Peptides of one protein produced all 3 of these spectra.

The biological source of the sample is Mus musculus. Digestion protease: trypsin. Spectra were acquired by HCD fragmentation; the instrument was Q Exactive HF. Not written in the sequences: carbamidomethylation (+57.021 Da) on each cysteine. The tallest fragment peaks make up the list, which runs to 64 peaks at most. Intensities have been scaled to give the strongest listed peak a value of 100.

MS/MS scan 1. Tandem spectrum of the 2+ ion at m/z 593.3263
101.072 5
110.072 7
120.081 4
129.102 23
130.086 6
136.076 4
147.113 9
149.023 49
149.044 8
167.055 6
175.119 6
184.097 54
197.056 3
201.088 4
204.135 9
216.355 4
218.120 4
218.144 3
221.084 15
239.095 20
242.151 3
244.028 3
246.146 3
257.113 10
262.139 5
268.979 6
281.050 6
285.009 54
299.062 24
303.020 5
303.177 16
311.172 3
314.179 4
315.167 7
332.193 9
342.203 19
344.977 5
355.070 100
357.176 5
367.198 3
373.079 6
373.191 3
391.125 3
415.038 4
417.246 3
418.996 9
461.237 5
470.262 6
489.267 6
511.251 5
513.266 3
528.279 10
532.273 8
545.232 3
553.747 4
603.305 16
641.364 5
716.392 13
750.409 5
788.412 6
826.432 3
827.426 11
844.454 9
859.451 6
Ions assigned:
imm. Q	101.07
y1-H2O+	129.10
y1-NH3+	130.09
y1+	147.11
y2+	204.14
y3-NH3+	315.17
y3+	332.19
b2+	342.20
y4+	461.24
b3+	470.26
y9-NH3++	528.28
y5+	532.27
y6+	603.31
y7+	716.39
y8-NH3+	827.43
y8+	844.45
Call: LK(+100.02)QLAAEQGK 99%

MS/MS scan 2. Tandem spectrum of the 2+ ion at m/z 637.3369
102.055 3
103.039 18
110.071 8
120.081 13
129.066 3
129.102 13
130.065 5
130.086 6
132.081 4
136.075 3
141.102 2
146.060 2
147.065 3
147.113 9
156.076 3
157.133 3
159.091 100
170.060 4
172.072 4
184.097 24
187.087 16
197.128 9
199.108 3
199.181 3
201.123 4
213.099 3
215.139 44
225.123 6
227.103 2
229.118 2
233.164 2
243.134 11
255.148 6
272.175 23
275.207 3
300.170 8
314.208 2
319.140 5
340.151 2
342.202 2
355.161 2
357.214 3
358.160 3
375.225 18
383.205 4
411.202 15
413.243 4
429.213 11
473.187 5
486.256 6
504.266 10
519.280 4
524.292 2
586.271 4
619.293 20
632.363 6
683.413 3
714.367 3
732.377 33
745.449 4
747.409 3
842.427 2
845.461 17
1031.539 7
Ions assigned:
a1+	102.06
y1-H2O+	129.10
y1-NH3+	130.09
y1+	147.11
imm. W	159.09
internal-ID-CO	201.12
a2+	215.14
b2-H2O+	225.12
internal-ID	229.12
b2+	243.13
internal-LW-CO	272.18
internal-LW	300.17
internal-EK(+100.02)-H2O	340.15
internal-IID	342.20
y2-H2O+	357.21
internal-EK(+100.02)	358.16
y2+	375.23
b3-H2O+	411.20
b3+	429.21
internal-DEK(+100.02)	473.19
y3-H2O+	486.26
y3+	504.27
b4-H2O+	524.29
internal-IDEK(+100.02)	586.27
y4+	619.29
y5-H2O+	714.37
y5+	732.38
y6+	845.46
y7+	1031.54
Call: ELWIIDEK(+100.02)K 99%

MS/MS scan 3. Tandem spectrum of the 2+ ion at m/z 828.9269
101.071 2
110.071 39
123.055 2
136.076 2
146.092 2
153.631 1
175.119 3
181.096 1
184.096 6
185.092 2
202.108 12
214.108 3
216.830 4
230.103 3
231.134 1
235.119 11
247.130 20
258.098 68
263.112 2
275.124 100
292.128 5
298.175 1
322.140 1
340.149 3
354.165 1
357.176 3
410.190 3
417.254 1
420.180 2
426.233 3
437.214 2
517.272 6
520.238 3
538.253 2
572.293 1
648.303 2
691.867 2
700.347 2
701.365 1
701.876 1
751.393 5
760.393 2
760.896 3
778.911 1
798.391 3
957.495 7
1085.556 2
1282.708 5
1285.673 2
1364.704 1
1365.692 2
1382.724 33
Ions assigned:
imm. Q	101.07
imm. H	110.07
y1+	175.12
internal-PS	185.09
internal-HP	235.12
a2+	247.13
b2+	275.12
internal-PSI	298.18
b3-H2O+	354.17
internal-LEGG	357.18
internal-PSIQ	426.23
y4+	517.27
b5+	572.29
y12++	691.87
b6+	700.35
y13-H2O++	751.39
y13++	760.39
y13++ iso1	760.90
y8+	957.50
y9+	1085.56
y11+	1285.67
y12-H2O+	1364.70
y12-NH3+	1365.69
y12+	1382.72
Call: HHPSIQPTLEGGK(+100.02)R 99%

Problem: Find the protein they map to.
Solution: Electron transfer flavoprotein-ubiquinone oxidoreductase, mitochondrial (Etfdh, Q921G7).

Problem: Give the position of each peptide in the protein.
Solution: LKQLAAEQGK (86-95), ELWIIDEKK (276-284), HHPSIQPTLEGGKR (344-357).

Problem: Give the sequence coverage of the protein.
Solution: 33 out of 616 residues (5%).